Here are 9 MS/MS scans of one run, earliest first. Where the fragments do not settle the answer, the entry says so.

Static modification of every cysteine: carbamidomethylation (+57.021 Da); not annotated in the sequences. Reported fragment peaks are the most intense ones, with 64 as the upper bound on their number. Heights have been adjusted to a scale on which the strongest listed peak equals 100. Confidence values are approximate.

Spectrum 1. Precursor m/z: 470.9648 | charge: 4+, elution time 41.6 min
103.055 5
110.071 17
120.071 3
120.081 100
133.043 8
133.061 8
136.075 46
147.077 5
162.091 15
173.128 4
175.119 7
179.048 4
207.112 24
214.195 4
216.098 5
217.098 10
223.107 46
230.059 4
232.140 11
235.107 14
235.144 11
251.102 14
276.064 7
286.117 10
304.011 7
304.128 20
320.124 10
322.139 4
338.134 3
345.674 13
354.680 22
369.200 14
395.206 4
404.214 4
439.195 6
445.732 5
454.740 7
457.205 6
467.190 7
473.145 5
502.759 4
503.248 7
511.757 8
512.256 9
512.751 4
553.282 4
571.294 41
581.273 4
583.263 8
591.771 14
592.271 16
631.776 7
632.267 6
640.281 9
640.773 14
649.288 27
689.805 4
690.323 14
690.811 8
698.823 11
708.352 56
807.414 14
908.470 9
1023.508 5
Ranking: none found

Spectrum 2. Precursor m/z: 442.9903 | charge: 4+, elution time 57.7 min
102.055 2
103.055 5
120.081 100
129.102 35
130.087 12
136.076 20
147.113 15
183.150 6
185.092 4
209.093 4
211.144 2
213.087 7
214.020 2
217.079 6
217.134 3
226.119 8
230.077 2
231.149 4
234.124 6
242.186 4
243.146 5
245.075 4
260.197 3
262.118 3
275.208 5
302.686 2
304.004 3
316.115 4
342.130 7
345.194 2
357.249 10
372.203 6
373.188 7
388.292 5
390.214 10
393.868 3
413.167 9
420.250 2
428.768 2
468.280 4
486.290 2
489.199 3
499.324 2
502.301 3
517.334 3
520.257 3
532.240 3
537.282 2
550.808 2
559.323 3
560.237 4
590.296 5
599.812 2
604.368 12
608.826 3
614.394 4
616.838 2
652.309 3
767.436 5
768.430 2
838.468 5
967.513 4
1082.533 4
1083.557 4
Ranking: none found
Some peaks fit a peptide that may have been co-isolated: FPDEAYSELKK (3+, m/z 442.89): y1 147.11, y2 275.21, y3 388.29, b4 489.20, y4 517.33, b5 560.24, y5 604.37, y7 838.47, y8 967.51, y9 1082.53

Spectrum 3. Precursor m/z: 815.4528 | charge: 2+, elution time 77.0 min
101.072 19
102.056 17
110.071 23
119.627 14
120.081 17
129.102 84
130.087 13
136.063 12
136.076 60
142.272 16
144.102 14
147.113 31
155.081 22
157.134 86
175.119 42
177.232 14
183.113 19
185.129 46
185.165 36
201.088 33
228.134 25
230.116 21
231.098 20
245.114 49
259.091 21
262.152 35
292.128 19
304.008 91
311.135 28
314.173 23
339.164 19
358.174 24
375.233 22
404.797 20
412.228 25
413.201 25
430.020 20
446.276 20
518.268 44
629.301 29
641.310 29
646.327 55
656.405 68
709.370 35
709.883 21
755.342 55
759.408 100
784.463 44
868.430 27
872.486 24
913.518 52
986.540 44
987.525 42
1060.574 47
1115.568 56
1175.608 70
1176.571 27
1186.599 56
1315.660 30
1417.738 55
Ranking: unidentified

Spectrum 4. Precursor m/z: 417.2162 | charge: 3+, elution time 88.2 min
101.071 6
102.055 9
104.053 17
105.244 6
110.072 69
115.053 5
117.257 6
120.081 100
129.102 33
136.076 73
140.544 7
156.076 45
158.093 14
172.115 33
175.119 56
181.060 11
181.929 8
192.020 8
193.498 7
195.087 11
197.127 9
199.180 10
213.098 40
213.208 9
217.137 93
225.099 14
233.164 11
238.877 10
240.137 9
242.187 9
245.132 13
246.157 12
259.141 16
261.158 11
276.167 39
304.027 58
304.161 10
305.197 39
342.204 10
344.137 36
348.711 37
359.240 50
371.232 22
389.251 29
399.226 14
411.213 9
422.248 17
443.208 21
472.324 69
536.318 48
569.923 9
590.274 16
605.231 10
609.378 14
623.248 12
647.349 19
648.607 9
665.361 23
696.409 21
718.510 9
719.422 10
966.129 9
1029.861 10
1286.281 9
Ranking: unknown

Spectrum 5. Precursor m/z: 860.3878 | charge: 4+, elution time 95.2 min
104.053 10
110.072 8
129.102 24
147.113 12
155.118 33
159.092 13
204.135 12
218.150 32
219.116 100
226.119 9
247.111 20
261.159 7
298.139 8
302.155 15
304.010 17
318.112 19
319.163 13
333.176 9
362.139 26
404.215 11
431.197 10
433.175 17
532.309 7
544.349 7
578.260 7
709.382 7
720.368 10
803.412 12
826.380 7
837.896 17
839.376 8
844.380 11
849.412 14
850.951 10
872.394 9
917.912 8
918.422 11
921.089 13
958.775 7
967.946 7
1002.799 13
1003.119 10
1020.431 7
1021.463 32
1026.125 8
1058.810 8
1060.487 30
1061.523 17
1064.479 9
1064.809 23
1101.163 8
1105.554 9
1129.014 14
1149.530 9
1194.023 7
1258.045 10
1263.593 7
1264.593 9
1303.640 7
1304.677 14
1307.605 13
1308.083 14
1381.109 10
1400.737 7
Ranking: unknown

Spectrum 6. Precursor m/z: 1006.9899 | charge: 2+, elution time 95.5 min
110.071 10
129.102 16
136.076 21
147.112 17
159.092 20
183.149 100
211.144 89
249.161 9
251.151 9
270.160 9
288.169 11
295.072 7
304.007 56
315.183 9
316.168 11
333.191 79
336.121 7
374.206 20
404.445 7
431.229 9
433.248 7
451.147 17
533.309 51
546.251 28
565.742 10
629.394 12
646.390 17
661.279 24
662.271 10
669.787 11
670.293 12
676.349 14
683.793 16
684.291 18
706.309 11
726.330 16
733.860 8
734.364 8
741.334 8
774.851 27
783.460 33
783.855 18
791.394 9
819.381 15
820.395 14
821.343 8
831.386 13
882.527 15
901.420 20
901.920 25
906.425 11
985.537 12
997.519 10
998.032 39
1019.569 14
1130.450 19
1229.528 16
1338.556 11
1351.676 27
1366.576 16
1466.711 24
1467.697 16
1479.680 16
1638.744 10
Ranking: none found

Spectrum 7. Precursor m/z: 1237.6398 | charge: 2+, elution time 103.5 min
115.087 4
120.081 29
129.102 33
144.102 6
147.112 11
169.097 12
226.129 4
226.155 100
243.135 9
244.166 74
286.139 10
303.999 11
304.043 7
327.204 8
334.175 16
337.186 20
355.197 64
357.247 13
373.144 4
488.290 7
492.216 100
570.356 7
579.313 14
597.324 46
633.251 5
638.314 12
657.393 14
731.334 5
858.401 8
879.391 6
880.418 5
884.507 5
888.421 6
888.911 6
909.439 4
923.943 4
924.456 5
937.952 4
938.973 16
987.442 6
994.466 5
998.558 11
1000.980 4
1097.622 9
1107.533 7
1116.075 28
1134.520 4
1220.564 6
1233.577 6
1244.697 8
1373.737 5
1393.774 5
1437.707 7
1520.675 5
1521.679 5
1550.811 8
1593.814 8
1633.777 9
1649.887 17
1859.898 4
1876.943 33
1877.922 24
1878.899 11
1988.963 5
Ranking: unknown
Some peaks fit a peptide that may have been co-isolated: LEPKEPGEGYEFVNNISGGVIPK (2+, m/z 1237.14): y1 147.11, b2 243.14, y2 244.17, y3 357.25, b5 597.32, y7 657.39, y10 998.56, y12 1244.70, y13 1373.74, y18 1876.94

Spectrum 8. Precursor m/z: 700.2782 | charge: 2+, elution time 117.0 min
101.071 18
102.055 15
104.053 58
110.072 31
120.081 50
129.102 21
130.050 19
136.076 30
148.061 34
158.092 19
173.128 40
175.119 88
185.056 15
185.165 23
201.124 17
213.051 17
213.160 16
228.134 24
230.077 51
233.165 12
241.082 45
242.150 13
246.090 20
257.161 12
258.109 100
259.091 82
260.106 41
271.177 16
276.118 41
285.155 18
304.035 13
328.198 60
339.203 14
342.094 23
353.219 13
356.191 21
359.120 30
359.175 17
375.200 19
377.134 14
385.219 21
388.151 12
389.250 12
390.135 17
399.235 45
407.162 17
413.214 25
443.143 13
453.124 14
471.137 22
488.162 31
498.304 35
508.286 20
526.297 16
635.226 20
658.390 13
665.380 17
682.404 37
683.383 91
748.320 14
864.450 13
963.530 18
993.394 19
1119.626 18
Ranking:
  DNEEFLNMMQE, 0.99
Calculated monoisotopic mass: 1398.5432 Da; Order not fixed by the main ion series: D1-N2, N7-M8
Ions assigned:
101.071 18 imm. Q
102.055 15 imm. E
104.053 58 imm. M
110.072 31 ?
120.081 50 imm. F
129.102 21 ?
130.050 19 y1-H2O
136.076 30 ?
148.061 34 y1
158.092 19 ?
173.128 40 ?
175.119 88 ?
185.056 15 ?
185.165 23 ?
201.124 17 ?
213.051 17 b2-NH3
213.160 16 ?
228.134 24 ?
230.077 51 b2
233.165 12 ?
241.082 45 ?
242.150 13 ?
246.090 20 ?
257.161 12 ?
258.109 100 y2-H2O
259.091 82 y2-NH3
260.106 41 ?
271.177 16 ?
276.118 41 y2
285.155 18 ?
304.035 13 ?
328.198 60 ?
339.203 14 ?
342.094 23 b3-NH3
353.219 13 ?
356.191 21 ?
359.120 30 b3
359.175 17 int LNM
375.200 19 int FLN
377.134 14 int NMM
385.219 21 ?
388.151 12 ?
389.250 12 ?
390.135 17 y3-NH3
399.235 45 ?
407.162 17 y3
413.214 25 ?
443.143 13 ?
453.124 14 ?
471.137 22 b4-NH3
488.162 31 b4
498.304 35 ?
508.286 20 ?
526.297 16 ?
635.226 20 b5
658.390 13 ?
665.380 17 ?
682.404 37 ?
683.383 91 ?
748.320 14 b6
864.450 13 ?
963.530 18 ?
993.394 19 b8
1119.626 18 ?

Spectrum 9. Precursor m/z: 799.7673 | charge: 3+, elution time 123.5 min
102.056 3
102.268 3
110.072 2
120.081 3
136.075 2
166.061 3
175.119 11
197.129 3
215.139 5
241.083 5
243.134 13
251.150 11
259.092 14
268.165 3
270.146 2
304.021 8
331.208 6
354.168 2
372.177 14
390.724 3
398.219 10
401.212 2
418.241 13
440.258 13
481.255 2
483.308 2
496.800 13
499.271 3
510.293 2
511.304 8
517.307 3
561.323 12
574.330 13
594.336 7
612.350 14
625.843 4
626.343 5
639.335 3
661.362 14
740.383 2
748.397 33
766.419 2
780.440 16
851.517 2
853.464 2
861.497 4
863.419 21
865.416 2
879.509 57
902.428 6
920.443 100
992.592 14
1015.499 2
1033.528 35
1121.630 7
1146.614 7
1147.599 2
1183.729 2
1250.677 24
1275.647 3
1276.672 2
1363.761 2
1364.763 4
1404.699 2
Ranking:
  IHFITPAVIEEILGDSSGVSGVR isolated at M+1, 0.90
Calculated monoisotopic mass: 2395.2747 Da; Order not fixed by the main ion series: I1-H2, P6-A7, G21-V22
Ions assigned:
102.056 3 imm. E
102.268 3 ?
110.072 2 imm. H
120.081 3 imm. F
136.075 2 ?
166.061 3 ?
175.119 11 y1
197.129 3 int IT-H2O
215.139 5 int IT
241.083 5 int EE-H2O
243.134 13 int IE
251.150 11 b2
259.092 14 int EE
268.165 3 int PAV
270.146 2 int TPA
304.021 8 ?
331.208 6 y3
354.168 2 int IEE-H2O
372.177 14 int IEE
390.724 3 b7(2+)
398.219 10 b3
401.212 2 y4-NH3
418.241 13 y4
440.258 13 b8(2+)
481.255 2 ?
483.308 2 a4
496.800 13 b9(2+)
499.271 3 ?
510.293 2 int PAVIE
511.304 8 b4
517.307 3 y5
561.323 12 b10(2+)
574.330 13 y6
594.336 7 b5-H2O
612.350 14 b5
625.843 4 b11(2+)
626.343 5 b11(2+)+i
639.335 3 int PAVIEE
661.362 14 y7
740.383 2 ?
748.397 33 y8
766.419 2 ?
780.440 16 b7
851.517 2 a8
853.464 2 ?
861.497 4 b8-H2O
863.419 21 y9
865.416 2 ?
879.509 57 b8
902.428 6 y10-H2O
920.443 100 y10
992.592 14 b9
1015.499 2 ?
1033.528 35 y11
1121.630 7 b10
1146.614 7 y12
1147.599 2 ?
1183.729 2 ?
1250.677 24 b11
1275.647 3 y13
1276.672 2 ?
1363.761 2 b12
1364.763 4 b12+i
1404.699 2 y14

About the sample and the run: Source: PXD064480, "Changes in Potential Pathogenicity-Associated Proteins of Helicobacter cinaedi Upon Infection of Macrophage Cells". The sample under study is from Helicobacter cinaedi CCUG 18818 = ATCC BAA-847. The peptides result from digestion with trypsin. Instrument of acquisition: Q Exactive HF.